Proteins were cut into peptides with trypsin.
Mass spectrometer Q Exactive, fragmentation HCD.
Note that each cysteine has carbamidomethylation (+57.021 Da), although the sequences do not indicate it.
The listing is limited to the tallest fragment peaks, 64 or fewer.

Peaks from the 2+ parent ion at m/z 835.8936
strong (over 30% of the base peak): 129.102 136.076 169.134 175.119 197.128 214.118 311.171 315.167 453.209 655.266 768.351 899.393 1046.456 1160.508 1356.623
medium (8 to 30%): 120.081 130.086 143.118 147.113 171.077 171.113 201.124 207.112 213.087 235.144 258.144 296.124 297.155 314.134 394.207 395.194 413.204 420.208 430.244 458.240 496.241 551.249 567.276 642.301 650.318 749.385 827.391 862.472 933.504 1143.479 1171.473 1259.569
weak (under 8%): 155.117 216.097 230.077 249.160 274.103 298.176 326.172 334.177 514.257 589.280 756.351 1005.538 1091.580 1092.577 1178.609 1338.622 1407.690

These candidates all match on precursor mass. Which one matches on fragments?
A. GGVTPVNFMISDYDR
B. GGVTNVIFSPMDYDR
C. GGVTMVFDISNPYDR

A = GGVTPVNFMISDYDR. Looking at matched b and y ions, we get 11 for A, 5 for B and 5 for C.

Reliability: confident
Marked peaks: 175.119 [y1], 453.209 [y3], 655.266 [y5], 768.351 [y6], 899.393 [y7], 1046.456 [y8], 1160.508 [y9], 1259.569 [y10], 1356.623 [y11], 214.118 [b3], 315.167 [b4], 1143.479 [y9-17], 1338.622 [y11-18], 297.155 [b4-18], 394.207 [b5-18], 169.134 [int PV-28], 197.128 [int PV], 201.124 [int VT], 258.144 [int GVT], 298.176 [int VTP], 311.171 [int PVN], 458.240 [int PVNF], 589.280 [int PVNFM], 120.081 [imm(F)], 136.076 [imm(Y)]